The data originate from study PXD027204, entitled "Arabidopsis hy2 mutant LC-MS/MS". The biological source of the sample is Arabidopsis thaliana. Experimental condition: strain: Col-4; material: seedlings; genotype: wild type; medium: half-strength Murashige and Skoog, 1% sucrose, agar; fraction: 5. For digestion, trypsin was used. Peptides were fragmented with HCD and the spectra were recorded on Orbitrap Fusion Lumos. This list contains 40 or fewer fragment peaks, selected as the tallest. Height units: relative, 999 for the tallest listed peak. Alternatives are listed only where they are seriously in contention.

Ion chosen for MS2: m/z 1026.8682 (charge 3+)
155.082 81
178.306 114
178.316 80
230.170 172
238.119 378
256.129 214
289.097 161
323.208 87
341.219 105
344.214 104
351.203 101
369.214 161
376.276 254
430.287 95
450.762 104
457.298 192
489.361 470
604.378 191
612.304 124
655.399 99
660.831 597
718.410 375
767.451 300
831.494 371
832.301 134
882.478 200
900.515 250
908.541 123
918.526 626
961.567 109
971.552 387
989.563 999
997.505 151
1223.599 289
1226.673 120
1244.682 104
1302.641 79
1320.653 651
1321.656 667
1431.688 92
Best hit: [+229.1629]-NIFNLSAPGTIIC[+57.0215]QPPEDDYDLK[+229.1629] (prob. 99%)
Chemical formula: C132[13C]8H218N30[15N]2O43S
Error: +1.4 ppm
Matched intensity: 88%
Backbone bonds with an ion: 14 of 22
Observed mass: 3077.583 Da
Stretches of unproven order: F3-N4, P8-T10, I11-Q14, P16-E17, Y20-D21
What each peak is: 989.563 (b7), 1321.656 (y9 M+1), 1320.653 (y9), 918.526 (b6), 660.831 (y9++), 489.361 (y2), 971.552 (b7-H2O), 238.119 (internal-SAP-H2O), 718.410 (b4), 831.494 (b5), 767.451 (y4), 1223.599 (y8), 376.276 (y1), 900.515 (b6-H2O), 256.129 (internal-SAP), 882.478 (y5), 457.298 (b2), 230.170 (whole tag), 289.097 (internal-C[+57.0215]Q), 369.214 (internal-LSAP), 997.505 (y6), 612.304 (y8++), 1226.673 (b10-H2O), 961.567 (a7), 344.214 (b1), 1244.682 (b10), 1431.688 (y10-NH3), 155.082 (internal-PG), 1302.641 (y9-H2O)